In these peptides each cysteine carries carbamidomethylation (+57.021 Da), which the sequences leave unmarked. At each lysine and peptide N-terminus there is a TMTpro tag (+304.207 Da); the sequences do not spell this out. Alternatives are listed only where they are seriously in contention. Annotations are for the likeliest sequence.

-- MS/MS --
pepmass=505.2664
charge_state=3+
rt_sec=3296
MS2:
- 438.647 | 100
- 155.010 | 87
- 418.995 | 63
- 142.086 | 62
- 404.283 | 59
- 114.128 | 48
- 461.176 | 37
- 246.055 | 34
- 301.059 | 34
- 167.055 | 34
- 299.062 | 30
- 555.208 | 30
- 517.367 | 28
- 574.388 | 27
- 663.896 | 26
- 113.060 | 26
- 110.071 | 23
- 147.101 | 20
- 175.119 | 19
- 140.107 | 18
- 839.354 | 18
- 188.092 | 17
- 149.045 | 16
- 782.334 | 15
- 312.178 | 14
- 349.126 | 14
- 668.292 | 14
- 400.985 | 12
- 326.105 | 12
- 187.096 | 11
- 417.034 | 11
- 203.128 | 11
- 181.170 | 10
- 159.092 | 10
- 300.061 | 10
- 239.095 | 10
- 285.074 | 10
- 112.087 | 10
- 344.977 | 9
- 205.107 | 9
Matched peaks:
404.283  b1
555.208  y3
517.367  b2
574.388  b3
110.071  Imm-H
175.119  y1
839.354  y6
782.334  y5
312.178  y2
668.292  y4
112.087  Imm-R-NH3
Rank 1: VLGTGNLY(+79.97)HR
Confidence: 99%
Alternative assignments: -
PTMs: phosphorylation on Y8
Chemical formula: C58[13C]7H106N17[15N]2O20P
Calculated monoisotopic mass: 1512.7775 Da
Share of listed intensity explained: 24%
Bonds covered: 9 of 9
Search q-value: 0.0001
Measured neutral mass: 1512.777 Da
Residues whose order the peaks leave open: none

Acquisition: The sample derives from Homo sapiens. Sample conditions: strain: Panc 04.03; material: pancreatic cancer cells. Proteins were subjected to digestion with trypsin. Which instrument and fragmentation? Orbitrap Exploris 480 and HCD.